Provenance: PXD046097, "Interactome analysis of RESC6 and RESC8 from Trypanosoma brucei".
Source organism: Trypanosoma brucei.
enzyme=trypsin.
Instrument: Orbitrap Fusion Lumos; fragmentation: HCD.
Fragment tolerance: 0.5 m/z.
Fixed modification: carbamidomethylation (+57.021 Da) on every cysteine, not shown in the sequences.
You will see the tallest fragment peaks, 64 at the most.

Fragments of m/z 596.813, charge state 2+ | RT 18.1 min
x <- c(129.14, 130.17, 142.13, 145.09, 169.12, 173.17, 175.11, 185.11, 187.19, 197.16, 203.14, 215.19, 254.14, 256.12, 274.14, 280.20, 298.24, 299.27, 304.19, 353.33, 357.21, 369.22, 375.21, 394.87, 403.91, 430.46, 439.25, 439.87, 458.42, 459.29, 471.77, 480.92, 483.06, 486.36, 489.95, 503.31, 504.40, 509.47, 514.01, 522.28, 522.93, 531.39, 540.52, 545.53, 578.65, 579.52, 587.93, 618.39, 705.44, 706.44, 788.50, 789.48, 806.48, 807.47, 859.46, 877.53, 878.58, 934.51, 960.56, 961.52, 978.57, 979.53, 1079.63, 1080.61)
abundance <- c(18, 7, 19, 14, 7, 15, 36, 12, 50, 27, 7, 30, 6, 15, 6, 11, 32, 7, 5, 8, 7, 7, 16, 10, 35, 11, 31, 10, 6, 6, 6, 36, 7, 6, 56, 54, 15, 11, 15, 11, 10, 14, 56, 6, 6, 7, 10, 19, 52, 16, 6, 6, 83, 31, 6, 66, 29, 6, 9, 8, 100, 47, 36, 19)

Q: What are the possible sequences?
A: ITTATSDKAER
Est. probability: 99%

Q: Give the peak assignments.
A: 175.11 (y1), 304.19 (y2), 375.21 (y3), 503.31 (y4), 618.39 (y5), 705.44 (y6), 353.33 (y6(2+)), 806.48 (y7), 403.91 (y7(2+)), 877.53 (y8), 439.25 (y8(2+)), 978.57 (y9), 489.95 (y9(2+)), 1079.63 (y10), 540.52 (y10(2+)), 215.19 (b2), 357.21 (y3-18), 486.36 (y4-17), 788.50 (y7-18), 789.48 (y7-17), 394.87 (y7-18(2+)), 859.46 (y8-18), 430.46 (y8-18(2+)), 960.56 (y9-18), 531.39 (y10-18(2+)), 197.16 (b2-18), 298.24 (b3-18), 369.22 (b4-18), 187.19 (a2), 587.93 (precursor-18(2+)), 504.40 (y4 iso1), 706.44 (y6 iso1), 807.47 (y7 iso1), 878.58 (y8 iso1), 979.53 (y9 iso1), 1080.61 (y10 iso1)